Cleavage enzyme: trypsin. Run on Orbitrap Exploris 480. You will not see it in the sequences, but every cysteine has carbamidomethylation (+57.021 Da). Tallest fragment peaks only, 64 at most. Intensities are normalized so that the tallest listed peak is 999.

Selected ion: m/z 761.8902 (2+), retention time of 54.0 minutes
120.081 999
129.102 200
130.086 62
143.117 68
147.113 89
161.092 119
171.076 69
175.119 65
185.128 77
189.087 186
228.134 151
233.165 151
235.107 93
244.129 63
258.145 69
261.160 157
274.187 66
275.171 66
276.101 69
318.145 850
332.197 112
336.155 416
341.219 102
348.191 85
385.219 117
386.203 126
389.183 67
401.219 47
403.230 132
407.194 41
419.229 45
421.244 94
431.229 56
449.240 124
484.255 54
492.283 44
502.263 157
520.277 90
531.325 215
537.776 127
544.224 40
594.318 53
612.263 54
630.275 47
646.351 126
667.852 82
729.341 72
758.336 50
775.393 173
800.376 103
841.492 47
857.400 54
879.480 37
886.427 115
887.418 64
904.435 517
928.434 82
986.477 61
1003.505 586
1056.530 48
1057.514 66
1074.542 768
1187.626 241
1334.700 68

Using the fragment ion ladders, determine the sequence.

Charge 2+ and m/z 761.8902 put the neutral mass of the precursor at 1521.766 Da.

y-ion ladder, read starting at the C-terminus, from H2O plus a proton (19.018):
y1 147.113: +128.095 = K
y2 275.171: +128.058 = Q
y3 403.230: +128.059 = Q
y4 531.325: +128.095 = K
y5 646.351: +115.026 = D
y6 775.393: +129.042 = E
y7 904.435: +129.042 = E
y8 1003.505: +99.070 = V
y9 1074.542: +71.037 = A
y10 1187.626: +113.084 = L/I
y11 1334.700: +147.074 = F
From the final y ion to the full peptide (MH+): 188.07 = maybe G + M, or S + T; order not shown

b ladder, read from the N-terminal end, beginning with a proton (1.007):
b2 189.087: +188.080 = maybe G + M, or S + T; order not shown
b3 336.155: +147.068 = F
b4 449.240: +113.085 = L/I
b5 520.277: +71.037 = A

Combined: <188.080>FLAVEEDKQQK. These steps give only the mass of each gap. L is written for L/I.

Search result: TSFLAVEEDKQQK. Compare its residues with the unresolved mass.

TS accounts for the 188.080 gap (calc. 188.080).
Calculated mass 1521.767 Da; observed 1521.766 Da.

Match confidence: 99%
Fragment annotation:
- y1, 147.113
- y2, 275.171
- y3, 403.230
- y4, 531.325
- y5, 646.351
- y6, 775.393
- y7, 904.435
- y8, 1003.505
- y9, 1074.542
- y9^2, 537.776
- y10, 1187.626
- y10^2, 594.318
- y11, 1334.700
- y11^2, 667.852
- b2, 189.087
- b3, 336.155
- b4, 449.240
- b5, 520.277
- y1-18, 129.102
- y1-17, 130.086
- y2-17, 258.145
- y3-18, 385.219
- y3-17, 386.203
- y7-18, 886.427
- y7-17, 887.418
- y8-17, 986.477
- y9-18, 1056.530
- y9-17, 1057.514
- b2-18, 171.076
- b3-18, 318.145
- b4-18, 431.229
- a2, 161.092
- a4, 421.244
- a5, 492.283
- internal-LA, 185.128
- internal-FL-28, 233.165
- internal-SF, 235.107
- internal-DK, 244.129
- internal-FL, 261.160
- internal-FLA, 332.197
- internal-SFL, 348.191
- internal-SFLA, 419.229
- imm(F), 120.081